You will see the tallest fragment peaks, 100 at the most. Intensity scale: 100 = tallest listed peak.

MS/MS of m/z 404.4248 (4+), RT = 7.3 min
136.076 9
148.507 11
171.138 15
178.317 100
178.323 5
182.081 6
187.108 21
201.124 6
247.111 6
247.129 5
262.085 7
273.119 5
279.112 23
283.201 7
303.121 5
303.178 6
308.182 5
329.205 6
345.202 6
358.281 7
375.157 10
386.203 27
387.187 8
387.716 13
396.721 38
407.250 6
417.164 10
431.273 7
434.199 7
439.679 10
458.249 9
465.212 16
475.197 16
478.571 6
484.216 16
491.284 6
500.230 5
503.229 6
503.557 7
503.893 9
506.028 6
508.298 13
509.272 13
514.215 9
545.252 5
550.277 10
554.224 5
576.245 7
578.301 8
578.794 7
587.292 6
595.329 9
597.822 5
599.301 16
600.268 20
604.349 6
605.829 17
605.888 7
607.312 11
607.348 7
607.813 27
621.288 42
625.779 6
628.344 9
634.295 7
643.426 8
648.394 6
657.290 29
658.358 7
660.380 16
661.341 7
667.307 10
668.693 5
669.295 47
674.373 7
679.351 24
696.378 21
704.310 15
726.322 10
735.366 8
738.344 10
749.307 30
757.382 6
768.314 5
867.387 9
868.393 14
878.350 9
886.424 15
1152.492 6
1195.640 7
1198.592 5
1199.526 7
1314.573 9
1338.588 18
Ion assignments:
* 182.081 = y1
* 303.121 = z2
* 417.164 = z3
* 554.224 = z4
* 667.307 = z5
* 738.344 = z6
* 867.387 = z7
* 434.199 = z7^2
* 576.245 = z9^2
* 625.779 = z10^2
* 669.295 = z11^2
* 262.085 = b2
* 279.112 = c2
* 465.212 = c4
* 749.307 = c6
* 375.157 = c6^2
* 878.350 = c7
* 439.679 = c7^2
* 475.197 = c8^2
* 1199.526 = c10
* 600.268 = c10^2
* 657.290 = c11^2
* 484.216 = c12^3
* 868.393 = z7+H
* 1152.492 = z9+H
* 1338.588 = z11+H
* 514.215 = b9-H2O^2
* 136.076 = immonium Y
Sequences that fit: {"TC(cam)SVM(ox)HEALHNHY": "99%"}
Formula: C67H99N21O22S2; Calculated mass: 1613.6715 Da; Mass error: -0.9 ppm; Explained intensity: 32%; Cleavages seen: 10 of 12; Neutral mass: 1613.670 Da

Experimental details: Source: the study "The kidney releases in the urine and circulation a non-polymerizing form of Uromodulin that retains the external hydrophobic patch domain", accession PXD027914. Sample organism: Homo sapiens. Enzymatic digestion was performed using chymotrypsin. The experiment used EThcD for fragmentation.